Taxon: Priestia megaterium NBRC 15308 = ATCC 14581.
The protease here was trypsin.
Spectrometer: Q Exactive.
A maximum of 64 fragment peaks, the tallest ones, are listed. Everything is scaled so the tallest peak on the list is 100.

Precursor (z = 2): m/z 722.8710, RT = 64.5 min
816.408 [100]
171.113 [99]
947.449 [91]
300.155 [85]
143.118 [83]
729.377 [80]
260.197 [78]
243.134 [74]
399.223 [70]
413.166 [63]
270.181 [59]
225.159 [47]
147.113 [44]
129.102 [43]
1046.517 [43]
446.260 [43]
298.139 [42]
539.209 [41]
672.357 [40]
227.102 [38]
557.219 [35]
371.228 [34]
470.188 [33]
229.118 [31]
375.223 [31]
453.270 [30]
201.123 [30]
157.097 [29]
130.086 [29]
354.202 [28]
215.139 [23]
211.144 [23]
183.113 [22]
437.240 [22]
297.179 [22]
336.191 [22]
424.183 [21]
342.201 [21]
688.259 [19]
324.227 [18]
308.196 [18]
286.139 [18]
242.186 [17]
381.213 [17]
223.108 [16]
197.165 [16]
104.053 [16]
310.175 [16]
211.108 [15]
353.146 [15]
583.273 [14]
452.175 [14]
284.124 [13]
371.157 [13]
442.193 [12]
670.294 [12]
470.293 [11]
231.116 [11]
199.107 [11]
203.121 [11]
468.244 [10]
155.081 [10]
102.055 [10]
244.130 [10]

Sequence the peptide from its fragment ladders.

Precursor: m/z 722.8710; charge: 2+; neutral mass: 1443.727 Da.

Reading from the C-terminal end, the y series starts at water plus a proton (19.018):
y1 147.113: +128.095 = K
y2 260.197: +113.084 = L/I
y3 375.223: +115.026 = D
y4 446.260: +71.037 = A
y6 672.357: +226.097 = a gap consistent with E + P
y7 729.377: +57.020 = G
y8 816.408: +87.031 = S
y9 947.449: +131.041 = M
y10 1046.517: +99.068 = V
From the final y ion to the full peptide (MH+): 398.22 = a gap (residues unknown)

For the b series, read from the N-terminus and start from a proton (1.007):
b 157.097: +156.090 = a gap consistent with R, or G + V
b 270.181: +113.084 = L/I
b 399.223: +129.042 = E

These singly charged ions give only part of the sequence: [156.090 Da]LEVMSG[226.097 Da]ADLK. Any L could be I.

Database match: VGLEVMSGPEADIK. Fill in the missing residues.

Gap 156.090 -> VG (156.090)
Gap 226.097 -> PE (226.095)
Whole peptide: calculated 1443.728 Da, measured 1443.727.

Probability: 0.99
Fragment assignments: 102.06 imm. E, 104.05 imm. M, 129.10 a2, 130.09 y1-17, 147.11 y1, 157.10 b2, 242.19 a3, 260.20 y2, 270.18 b3, 284.12 int. GPE, 298.14 int. PEA, 300.16 int. GLE, 342.20 int. LEV, 371.16 int. SGPE, 371.23 a4, 375.22 y3, 381.21 b4-18, 399.22 b4, 413.17 int. PEAD, 446.26 y4, 672.36 y6, 729.38 y7, 816.41 y8, 947.45 y9, 1046.52 y10